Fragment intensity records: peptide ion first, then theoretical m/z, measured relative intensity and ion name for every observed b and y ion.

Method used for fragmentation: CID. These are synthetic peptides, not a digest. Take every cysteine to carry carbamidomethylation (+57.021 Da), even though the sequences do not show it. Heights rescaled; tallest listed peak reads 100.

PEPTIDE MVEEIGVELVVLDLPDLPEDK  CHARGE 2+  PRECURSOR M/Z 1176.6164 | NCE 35
360.159 2 b_3
391.182 1 y_3
488.235 56 y_4
489.201 11 b_4
601.319 19 y_5
602.285 6 b_5
627.335 2 y_11(2+)
659.307 3 b_6
716.346 3 y_6
733.411 1 y_13(2+)
758.375 8 b_7
813.399 100 y_7
847.467 2 y_15(2+)
887.418 9 b_8
926.483 44 y_8
932.519 5 y_17(2+)
997.041 2 y_18(2+)
1000.502 21 b_9
1041.510 92 y_9
1061.562 4 y_19(2+)
1099.570 40 b_10
1111.096 6 y_20(2+)
1154.594 88 y_10
1198.639 36 b_11
1253.662 48 y_11
1311.723 35 b_12
1352.731 18 y_12
1426.750 26 b_13
1465.815 8 y_13
1539.834 45 b_14
1594.857 16 y_14
1636.887 1 b_15
1693.926 2 y_15
1750.947 6 y_16
1751.914 11 b_16
1864.998 42 b_17
1962.050 1 b_18
1993.074 1 y_18

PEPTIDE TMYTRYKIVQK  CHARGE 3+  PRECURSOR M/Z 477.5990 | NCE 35
138.089 1 y_2(2+)
147.113 1 y_1
233.095 6 b_2
244.166 1 y_4(2+)
275.171 1 y_2
308.213 1 y_5(2+)
327.157 1 b_5(2+)
374.240 2 y_3
389.745 1 y_6(2+)
396.159 1 b_3
472.737 1 b_7(2+)
487.324 3 y_4
497.206 1 b_4
518.319 9 y_8(2+)
529.279 2 b_8(2+)
578.813 1 b_9(2+)
599.851 100 y_9(2+)
615.419 1 y_5
642.842 2 b_10(2+)
653.308 1 b_5
665.371 13 y_10(2+)
778.482 1 y_6
816.371 1 b_6
934.583 1 y_7
944.466 1 b_7
1035.631 1 y_8
1057.550 1 b_8
1156.618 1 b_9

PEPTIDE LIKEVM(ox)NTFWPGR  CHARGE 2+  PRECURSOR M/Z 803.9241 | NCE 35
329.193 54 y_3
355.270 2 b_3
382.198 1 y_6(2+)
439.219 1 y_7(2+)
473.257 2 b_8(2+)
484.313 17 b_4
515.273 24 y_4
546.792 2 b_9(2+)
562.271 1 y_9(2+)
583.381 13 b_5
662.341 20 y_5
688.358 3 b_11(2+)
690.840 100 y_11(2+)
716.868 1 b_12(2+)
730.417 8 b_6
747.382 8 y_12(2+)
763.389 20 y_6
844.460 8 b_7
877.432 15 y_7
945.507 5 b_8
1024.467 25 y_8
1092.576 12 b_9
1123.535 26 y_9
1252.578 29 y_10
1278.655 55 b_10
1375.708 3 b_11
1380.673 7 y_11
1432.729 4 b_12

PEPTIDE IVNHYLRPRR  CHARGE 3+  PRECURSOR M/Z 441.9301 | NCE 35
166.114 1 y_2(2+)
175.119 7 y_1
213.160 6 b_2
232.634 1 b_4(2+)
292.691 1 y_4(2+)
314.166 1 b_5(2+)
327.203 2 b_3
331.220 1 y_2
349.233 3 y_5(2+)
370.708 1 b_6(2+)
428.273 8 y_3
430.764 21 y_6(2+)
448.759 1 b_7(2+)
464.262 1 b_4
497.285 2 b_8(2+)
499.294 10 y_7(2+)
556.315 100 y_8(2+)
575.336 14 b_9(2+)
584.374 4 y_4
605.849 33 y_9(2+)
627.325 1 b_5
697.458 1 y_5
740.409 1 b_6
860.521 1 y_6
896.510 1 b_7

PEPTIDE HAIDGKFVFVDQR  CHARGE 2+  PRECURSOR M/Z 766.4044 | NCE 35
303.178 86 y_2
322.187 11 b_3
382.208 1 y_6(2+)
385.203 1 b_7(2+)
418.204 8 y_3
437.214 41 b_4
494.236 11 b_5
508.272 1 b_9(2+)
517.273 8 y_4
548.301 8 y_9(2+)
622.331 22 b_6
662.356 18 y_11(2+)
664.341 35 y_5
679.349 3 b_12(2+)
697.875 33 y_12(2+)
868.468 23 b_8
910.478 51 y_7
1015.536 10 b_9
1038.573 9 y_8
1095.595 60 y_9
1114.604 17 b_10
1210.621 39 y_10
1229.631 100 b_11
1323.706 43 y_11
1357.690 4 b_12
1394.743 8 y_12

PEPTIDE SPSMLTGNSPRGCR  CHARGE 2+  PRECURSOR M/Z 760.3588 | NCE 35
272.124 18 b_3
335.150 15 y_2
392.171 73 y_3
403.165 36 b_4
423.704 10 y_7(2+)
452.214 20 y_8(2+)
502.738 22 y_9(2+)
516.249 59 b_5
548.272 9 y_4
559.280 36 y_10(2+)
564.777 11 b_11(2+)
593.288 10 b_12(2+)
617.296 30 b_6
624.800 31 y_11(2+)
645.325 79 y_5
668.316 100 y_12(2+)
673.303 16 b_13(2+)
674.318 21 b_7
716.843 77 y_13(2+)
732.357 57 y_6
788.361 23 b_8
846.400 18 y_7
875.393 22 b_9
903.421 49 y_8
972.445 3 b_10
1004.469 48 y_9
1117.553 13 y_10
1128.547 93 b_11
1185.568 9 b_12
1248.594 5 y_11
1335.626 2 y_12
1345.599 53 b_13